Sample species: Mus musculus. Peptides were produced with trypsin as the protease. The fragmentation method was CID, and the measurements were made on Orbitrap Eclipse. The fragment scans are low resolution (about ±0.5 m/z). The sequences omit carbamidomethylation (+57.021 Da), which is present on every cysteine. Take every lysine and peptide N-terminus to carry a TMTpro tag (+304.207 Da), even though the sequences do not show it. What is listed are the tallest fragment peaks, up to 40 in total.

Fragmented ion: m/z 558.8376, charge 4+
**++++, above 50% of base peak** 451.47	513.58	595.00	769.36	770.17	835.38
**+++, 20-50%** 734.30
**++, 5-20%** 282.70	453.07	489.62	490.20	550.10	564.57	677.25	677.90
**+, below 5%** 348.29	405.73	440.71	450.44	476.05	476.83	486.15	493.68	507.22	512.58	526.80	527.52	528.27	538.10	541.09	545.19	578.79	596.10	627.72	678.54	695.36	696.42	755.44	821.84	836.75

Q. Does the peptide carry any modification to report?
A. None to report.

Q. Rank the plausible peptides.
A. ALTGHLEEVVLAMLK
Estimated probability: 0.99
Lower-ranked matches: nothing close

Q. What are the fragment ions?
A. {"y1": 451.47, "y2": 564.57, "y6 2+": 490.20, "b2": 489.62, "b11 2+": 734.30, "b12 2+": 769.36, "b13 2+": 835.38, "y3-NH3": 678.54}

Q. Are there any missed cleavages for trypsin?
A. None present.

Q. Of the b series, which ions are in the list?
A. b2, b11, b12 and b13.

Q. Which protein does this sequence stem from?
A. Annexin A1 (Anxa1, P10107), residues 99 to 113.

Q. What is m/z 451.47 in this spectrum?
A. m/z: 451.47 | Ion: y1 | Description: the last residue (K), charge 1+